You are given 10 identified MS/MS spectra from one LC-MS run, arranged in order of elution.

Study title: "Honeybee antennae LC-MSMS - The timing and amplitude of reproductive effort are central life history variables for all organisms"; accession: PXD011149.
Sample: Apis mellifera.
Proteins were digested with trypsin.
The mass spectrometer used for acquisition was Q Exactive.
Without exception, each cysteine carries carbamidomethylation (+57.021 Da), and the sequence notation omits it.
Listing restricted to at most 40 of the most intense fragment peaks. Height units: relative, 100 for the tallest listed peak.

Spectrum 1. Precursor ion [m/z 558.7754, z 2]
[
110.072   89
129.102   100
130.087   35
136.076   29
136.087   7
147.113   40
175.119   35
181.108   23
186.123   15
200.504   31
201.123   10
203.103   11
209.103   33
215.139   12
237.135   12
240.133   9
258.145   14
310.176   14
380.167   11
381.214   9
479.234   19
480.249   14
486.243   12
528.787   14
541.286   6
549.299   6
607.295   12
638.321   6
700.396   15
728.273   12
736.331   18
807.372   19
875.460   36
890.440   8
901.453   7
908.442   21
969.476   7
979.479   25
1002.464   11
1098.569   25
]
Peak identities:
y1: 147.113
y2: 310.176
y3: 381.214
y5: 638.321
y8: 908.442
y9: 979.479
b2: 209.103
b4: 380.167
b5: 479.234
b6: 607.295
b7: 736.331
b8: 807.372
y1-18: 129.102
y1-17: 130.087
y8-18: 890.440
a2: 181.108
Imm-H: 110.072
Imm-Y: 136.076
Peptide: HAGNVQEAYK
Match confidence: almost certain
Next best: none close

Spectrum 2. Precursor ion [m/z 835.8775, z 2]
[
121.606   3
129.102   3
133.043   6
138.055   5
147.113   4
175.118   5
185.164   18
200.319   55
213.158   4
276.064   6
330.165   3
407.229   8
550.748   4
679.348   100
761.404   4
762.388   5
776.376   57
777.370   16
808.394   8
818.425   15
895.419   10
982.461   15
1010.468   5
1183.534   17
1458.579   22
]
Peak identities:
y1: 175.118
y7: 808.394
y8: 895.419
y9: 982.461
y11: 1183.534
y13: 1458.579
b2: 213.158
a2: 185.164
Imm-C(cam): 133.043
Peptide: LVCDSNSSTMSSVQR
Match confidence: highly likely
Next best: none close

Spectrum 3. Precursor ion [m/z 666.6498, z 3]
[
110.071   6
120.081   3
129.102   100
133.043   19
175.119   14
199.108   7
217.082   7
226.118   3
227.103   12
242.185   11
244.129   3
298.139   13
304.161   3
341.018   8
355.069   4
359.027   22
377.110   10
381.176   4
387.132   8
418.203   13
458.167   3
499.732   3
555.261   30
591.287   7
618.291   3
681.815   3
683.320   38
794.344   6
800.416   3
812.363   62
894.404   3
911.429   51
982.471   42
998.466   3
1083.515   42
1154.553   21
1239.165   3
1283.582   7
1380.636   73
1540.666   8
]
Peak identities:
y1: 175.119
y2: 304.161
y3: 418.203
y4: 555.261
y5: 683.320
y6: 812.363
y7: 911.429
y8: 982.471
y9: 1083.515
y10: 1154.553
y11: 1283.582
y12: 1380.636
y13: 1540.666
b2: 242.185
b5: 618.291
y6-18: 794.344
y7-17: 894.404
y12-18^2: 681.815
b9-18: 998.466
b9-18^2: 499.732
internal PE-28: 199.108
internal SE: 217.082
internal ATA-18: 226.118
internal PE: 227.103
internal ATA: 244.129
internal PEA: 298.139
internal SEC: 377.110
internal ECP: 387.132
internal CPEA: 458.167
Imm-H: 110.071
Imm-C(cam): 133.043
Peptide: LKSECPEATAVEQHNER
Match confidence: almost certain
Next best: none close

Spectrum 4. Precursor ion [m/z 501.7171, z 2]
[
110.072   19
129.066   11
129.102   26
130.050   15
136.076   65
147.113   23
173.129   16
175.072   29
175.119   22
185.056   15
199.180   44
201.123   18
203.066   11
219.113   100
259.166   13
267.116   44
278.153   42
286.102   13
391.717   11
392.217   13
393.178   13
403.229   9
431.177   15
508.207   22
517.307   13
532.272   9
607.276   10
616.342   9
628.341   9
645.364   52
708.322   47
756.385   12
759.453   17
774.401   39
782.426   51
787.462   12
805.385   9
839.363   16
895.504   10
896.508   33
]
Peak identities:
y1: 147.113
y2: 278.153
y3: 393.178
y4: 508.207
y5: 607.276
y6: 708.322
y7: 839.363
y1-18: 129.102
a2: 267.116
internal TVDD: 431.177
Imm-Y: 136.076
Peptide: YMTVDDMK
Match confidence: almost certain
Next best: none close
Likely co-fragmented peptide: DSDTSVIHQQLTR, charge 3, m/z 500.59; its peaks: y1 175.119, b2 203.066, y4 517.307, y5 645.364, y6 782.426, y7 895.504

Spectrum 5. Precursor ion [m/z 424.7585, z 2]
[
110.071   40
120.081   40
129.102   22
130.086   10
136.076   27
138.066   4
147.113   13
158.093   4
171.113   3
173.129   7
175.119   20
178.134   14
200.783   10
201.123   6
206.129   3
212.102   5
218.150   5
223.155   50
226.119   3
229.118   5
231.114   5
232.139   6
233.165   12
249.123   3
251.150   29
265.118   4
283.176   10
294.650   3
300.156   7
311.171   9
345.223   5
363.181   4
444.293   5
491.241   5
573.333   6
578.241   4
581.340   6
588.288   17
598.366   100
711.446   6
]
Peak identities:
y1: 175.119
y4: 444.293
y6: 598.366
y7: 711.446
b2: 251.150
y1-17: 158.093
y6-17: 581.340
a2: 223.155
internal PGG: 212.102
internal PGGV: 311.171
Imm-H: 110.071
Peptide: HLPGGVLR
Match confidence: almost certain
Next best: none close

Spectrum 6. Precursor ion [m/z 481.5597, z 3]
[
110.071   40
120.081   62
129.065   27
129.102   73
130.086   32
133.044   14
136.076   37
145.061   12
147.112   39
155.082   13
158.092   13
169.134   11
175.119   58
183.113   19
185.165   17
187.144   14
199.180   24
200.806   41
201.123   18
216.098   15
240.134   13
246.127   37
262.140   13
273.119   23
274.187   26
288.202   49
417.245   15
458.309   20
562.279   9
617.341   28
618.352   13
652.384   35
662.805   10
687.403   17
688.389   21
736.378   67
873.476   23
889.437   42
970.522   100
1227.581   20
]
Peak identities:
y1: 175.119
y2: 288.202
y3: 417.245
y9: 1227.581
b2: 216.098
y1-17: 158.092
y10-17^2: 662.805
Imm-F: 120.081
Imm-Y: 136.076
Peptide: TNFNDRYDEIR
Match confidence: highly likely
Next best: none close

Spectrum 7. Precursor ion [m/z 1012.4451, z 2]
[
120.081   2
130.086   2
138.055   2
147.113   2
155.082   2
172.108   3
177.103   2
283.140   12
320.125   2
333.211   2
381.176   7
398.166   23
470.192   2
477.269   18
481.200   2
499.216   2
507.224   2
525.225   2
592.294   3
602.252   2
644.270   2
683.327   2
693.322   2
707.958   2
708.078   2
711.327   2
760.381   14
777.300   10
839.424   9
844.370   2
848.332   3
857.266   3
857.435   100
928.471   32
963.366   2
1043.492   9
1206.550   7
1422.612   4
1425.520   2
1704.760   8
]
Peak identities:
y1: 147.113
y3: 333.211
y5: 477.269
y6: 592.294
y8: 760.381
y9: 857.435
y10: 928.471
y11: 1043.492
y12: 1206.550
y14: 1422.612
y17: 1704.760
b3: 320.125
b6: 602.252
y1-17: 130.086
y9-18: 839.424
y17-17^2: 844.370
b9-18: 963.366
a2: 177.103
internal PG: 155.082
internal PGQ: 283.140
internal DAPP: 381.176
internal DPGQ: 398.166
internal PGQDT: 499.216
internal PPADGS: 525.225
Imm-F: 120.081
Peptide: GFDPGQDTYDAPPADGSSVK
Match confidence: almost certain
Next best: none close

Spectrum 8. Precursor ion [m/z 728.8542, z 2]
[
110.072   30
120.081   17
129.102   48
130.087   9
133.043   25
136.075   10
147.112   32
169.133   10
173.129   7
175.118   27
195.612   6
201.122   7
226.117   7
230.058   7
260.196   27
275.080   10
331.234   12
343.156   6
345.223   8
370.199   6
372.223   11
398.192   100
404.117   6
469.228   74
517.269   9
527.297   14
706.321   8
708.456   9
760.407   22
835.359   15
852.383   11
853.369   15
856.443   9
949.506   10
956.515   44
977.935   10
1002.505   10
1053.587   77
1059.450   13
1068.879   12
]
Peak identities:
y1: 175.118
y6: 760.407
y8: 956.515
y9: 1053.587
y9^2: 527.297
b2: 275.080
b3: 404.117
a1: 133.043
Peptide: CNEPPVWSQLAR
Match confidence: highly likely
Next best: none close

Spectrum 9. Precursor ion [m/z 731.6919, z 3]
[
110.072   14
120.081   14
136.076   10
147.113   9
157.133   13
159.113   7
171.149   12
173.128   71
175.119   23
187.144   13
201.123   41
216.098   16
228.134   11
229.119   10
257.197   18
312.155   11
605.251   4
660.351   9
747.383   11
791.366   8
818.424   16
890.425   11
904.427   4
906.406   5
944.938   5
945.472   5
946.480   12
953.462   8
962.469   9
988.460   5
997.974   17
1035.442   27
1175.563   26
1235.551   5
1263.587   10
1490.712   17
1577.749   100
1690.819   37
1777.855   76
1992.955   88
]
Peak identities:
y1: 175.119
y8: 904.427
y10: 1175.563
y13: 1490.712
y14: 1577.749
y15: 1690.819
y16: 1777.855
y17^2: 953.462
y18: 1992.955
b2: 201.123
y18-17^2: 988.460
b18-17^2: 944.938
a2: 173.128
internal SQ: 216.098
internal LD: 229.119
Peptide: SLSQSISSLDRDDEEAATLR
Match confidence: highly likely
Next best: none close

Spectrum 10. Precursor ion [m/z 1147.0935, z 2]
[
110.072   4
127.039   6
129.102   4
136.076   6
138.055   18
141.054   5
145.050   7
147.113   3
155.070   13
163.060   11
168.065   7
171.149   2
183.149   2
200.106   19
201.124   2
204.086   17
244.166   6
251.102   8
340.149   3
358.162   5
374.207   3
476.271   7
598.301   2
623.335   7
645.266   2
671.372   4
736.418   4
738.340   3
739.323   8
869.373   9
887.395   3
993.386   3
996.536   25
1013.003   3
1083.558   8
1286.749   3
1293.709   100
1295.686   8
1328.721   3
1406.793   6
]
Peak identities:
y1: 147.113
y4: 476.271
y5: 623.335
y6: 736.418
y8: 996.536
y9: 1083.558
y11: 1293.709
y12: 1406.793
b3: 358.162
b8: 887.395
y1-18: 129.102
b3-18: 340.149
b7-18: 738.340
b7-17: 739.323
b8-18: 869.373
internal LS: 201.124
internal PYL: 374.207
internal PLSPYL: 671.372
Imm-Y: 136.076
Peptide: ELDLGNNMIPLSPYLFSELK
Match confidence: highly likely
Next best: none close